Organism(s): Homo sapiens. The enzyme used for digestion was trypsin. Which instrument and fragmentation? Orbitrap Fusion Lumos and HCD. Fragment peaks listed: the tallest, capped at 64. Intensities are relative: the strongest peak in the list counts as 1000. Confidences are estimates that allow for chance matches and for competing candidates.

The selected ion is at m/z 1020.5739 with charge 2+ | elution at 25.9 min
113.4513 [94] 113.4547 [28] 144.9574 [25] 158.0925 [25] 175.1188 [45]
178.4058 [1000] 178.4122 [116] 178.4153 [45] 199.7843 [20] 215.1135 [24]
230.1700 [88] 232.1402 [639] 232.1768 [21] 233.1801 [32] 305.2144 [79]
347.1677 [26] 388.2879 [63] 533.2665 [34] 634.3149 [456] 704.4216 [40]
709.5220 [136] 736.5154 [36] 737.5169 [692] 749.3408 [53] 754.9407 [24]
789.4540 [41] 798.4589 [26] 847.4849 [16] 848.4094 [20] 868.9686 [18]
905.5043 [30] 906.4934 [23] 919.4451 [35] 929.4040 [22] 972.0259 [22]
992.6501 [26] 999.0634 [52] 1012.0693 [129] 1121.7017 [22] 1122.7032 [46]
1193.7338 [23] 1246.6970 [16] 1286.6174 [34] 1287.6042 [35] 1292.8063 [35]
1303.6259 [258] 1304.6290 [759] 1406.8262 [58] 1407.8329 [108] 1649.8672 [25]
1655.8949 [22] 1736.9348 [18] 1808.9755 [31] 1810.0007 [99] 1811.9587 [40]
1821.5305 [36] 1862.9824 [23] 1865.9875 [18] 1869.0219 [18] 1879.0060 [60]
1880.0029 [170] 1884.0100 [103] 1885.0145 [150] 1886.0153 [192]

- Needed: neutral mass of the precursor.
  Computed: 2039.133 Da. Method: (m/z − 1.00728) × 2.

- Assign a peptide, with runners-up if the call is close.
  [TMTpro]-K[TMTpro]PWTAVDTSVDGR
Estimated confidence: very strong, 99%

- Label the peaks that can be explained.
  y1 at 175.1188, y2 at 232.1402, y3 at 347.1677, y5 at 533.2665, y6 at 634.3149, y7 at 749.3408, y8 at 848.4094, y9 at 919.4451, y12 at 1303.6259, b1 at 737.5169, b4 at 1121.7017, b7 at 1406.8262, b10^2 at 847.4849, y1-17 at 158.0925, y2-17 at 215.1135, a1 at 709.5220, a3 at 992.6501, whole tag at 305.2144

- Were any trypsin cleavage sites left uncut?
  No, none.

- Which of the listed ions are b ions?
  b1, b4, b7 and b10.

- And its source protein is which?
  Cation-independent mannose-6-phosphate receptor (IGF2R, P11717), residues 1104 to 1116.

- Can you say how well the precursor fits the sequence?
  Theoretical m/z 1020.5721; mass error +1.7 ppm.